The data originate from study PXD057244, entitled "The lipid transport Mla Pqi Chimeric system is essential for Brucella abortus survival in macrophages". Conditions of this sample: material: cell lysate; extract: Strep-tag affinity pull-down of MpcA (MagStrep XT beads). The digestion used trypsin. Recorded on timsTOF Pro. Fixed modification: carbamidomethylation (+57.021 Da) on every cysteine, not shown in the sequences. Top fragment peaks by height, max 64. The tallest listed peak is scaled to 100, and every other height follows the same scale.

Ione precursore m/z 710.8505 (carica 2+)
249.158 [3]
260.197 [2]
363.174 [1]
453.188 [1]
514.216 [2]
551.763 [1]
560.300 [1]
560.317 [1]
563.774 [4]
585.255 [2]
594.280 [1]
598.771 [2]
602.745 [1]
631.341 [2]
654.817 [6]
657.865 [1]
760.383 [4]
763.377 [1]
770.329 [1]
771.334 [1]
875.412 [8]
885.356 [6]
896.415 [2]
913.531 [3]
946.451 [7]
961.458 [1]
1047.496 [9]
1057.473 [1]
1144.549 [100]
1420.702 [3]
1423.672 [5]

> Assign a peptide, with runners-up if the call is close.
  LYPTADEANADLK - secure, 99%

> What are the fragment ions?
{"a2": 249.158, "y2": 260.197, "PTADE internal": 514.216, "y5": 560.300, "y11-H2O++": 563.774, "PTADEA internal": 585.255, "y6": 631.341, "y7": 760.383, "y8": 875.412, "y9": 946.451, "y10": 1047.496, "y11": 1144.549, "precursor": 1420.702}

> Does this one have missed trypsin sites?
No.

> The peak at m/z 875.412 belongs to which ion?
m/z: 875.412 | Ion: y8 | Description: the last 8 residues (DEANADLK), charge 1+

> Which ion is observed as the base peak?
The signal at m/z 1144.549 corresponds to y11, namely the last 11 residues (PTADEANADLK), charge 1+.

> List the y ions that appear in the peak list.
y2, y5, y6, y7, y8, y9, y10 and y11.